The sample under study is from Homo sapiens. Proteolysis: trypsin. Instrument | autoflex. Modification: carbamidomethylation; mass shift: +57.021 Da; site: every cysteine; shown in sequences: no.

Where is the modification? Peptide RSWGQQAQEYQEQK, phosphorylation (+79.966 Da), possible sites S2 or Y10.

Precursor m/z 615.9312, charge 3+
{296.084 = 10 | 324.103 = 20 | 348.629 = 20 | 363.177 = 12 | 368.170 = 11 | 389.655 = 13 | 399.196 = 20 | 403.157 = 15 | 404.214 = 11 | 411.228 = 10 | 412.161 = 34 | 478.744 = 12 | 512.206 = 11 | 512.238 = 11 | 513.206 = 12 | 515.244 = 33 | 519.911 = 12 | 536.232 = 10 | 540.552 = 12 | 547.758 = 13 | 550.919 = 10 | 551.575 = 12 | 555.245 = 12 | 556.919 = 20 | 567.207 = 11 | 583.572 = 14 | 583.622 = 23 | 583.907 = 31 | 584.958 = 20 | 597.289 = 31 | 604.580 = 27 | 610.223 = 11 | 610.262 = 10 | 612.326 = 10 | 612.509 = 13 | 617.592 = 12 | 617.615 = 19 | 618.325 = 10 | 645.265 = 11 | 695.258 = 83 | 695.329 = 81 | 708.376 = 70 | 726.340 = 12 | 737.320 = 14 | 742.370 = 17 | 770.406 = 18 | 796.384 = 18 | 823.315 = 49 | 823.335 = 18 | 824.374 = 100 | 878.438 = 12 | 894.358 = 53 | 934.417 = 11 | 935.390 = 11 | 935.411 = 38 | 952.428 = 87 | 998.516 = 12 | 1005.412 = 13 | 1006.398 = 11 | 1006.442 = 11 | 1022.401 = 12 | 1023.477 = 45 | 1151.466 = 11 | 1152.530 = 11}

The assignment to S2 agrees with b5 at 695.258, y6 at 824.374 and y7 at 952.428, while the assignment to Y10 does not. Site: S2. Peptide: RS[Phospho]WGQQAQEYQEQK.

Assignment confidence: high
Ion assignments: 324.10 = b2; 363.18 = b6-H3PO4++; 403.16 = b6-H2O++; 404.21 = y3; 412.16 = b6++; 512.24 = y8++; 515.24 = y4-NH3; 567.21 = b4; 597.29 = b5-H3PO4; 610.26 = parent-NH3+++; 695.26 = b5; 695.33 = y5; 737.32 = b12-H3PO4++; 796.38 = b7-H3PO4; 823.32 = b6; 824.37 = y6; 894.36 = b7; 934.42 = y7-H2O; 935.41 = y7-NH3; 952.43 = y7; 1005.41 = b8-NH3; 1006.44 = y8-NH3; 1022.40 = b8; 1023.48 = y8; 1151.47 = b9